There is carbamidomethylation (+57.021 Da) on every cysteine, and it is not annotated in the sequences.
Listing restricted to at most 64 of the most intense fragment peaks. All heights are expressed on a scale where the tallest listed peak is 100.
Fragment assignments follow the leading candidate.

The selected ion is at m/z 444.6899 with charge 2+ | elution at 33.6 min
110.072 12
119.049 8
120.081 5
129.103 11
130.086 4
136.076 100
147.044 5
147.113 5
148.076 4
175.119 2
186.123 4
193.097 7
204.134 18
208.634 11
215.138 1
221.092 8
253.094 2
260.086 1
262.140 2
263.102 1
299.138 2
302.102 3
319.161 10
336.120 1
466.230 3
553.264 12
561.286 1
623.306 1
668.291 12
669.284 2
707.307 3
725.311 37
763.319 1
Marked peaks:
- y1 +K, 147.113
- y2 +G, 204.134
- y3 +D, 319.161
- y4 +F, 466.230
- y5 +S, 553.264
- y6 +D, 668.291
- y7 +G, 725.311
- b2 +YG, 221.092
- b3 +D, 336.120
- y1-H2O, 129.103
- y1-NH3, 130.086
- y2-H2O, 186.123
- a2, 193.097
- int(GDS), 260.086
- int(FD), 263.102
- immonium F, 120.081
- immonium Y, 136.076
Candidate peptides: {"YGDSFDGK": "99%"}
Mods: none
Formula: C39H53N9O15
Calculated monoisotopic mass: 887.3661 Da
Bonds covered: 7 of 7
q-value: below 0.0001
Neutral mass: 887.365 Da

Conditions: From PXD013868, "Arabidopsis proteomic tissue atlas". Organism(s): Arabidopsis thaliana. The sample: strain: Columbia-0; genotype: wild type. The protease here was trypsin. For these measurements the instrument was Q Exactive HF and fragmentation was done by HCD.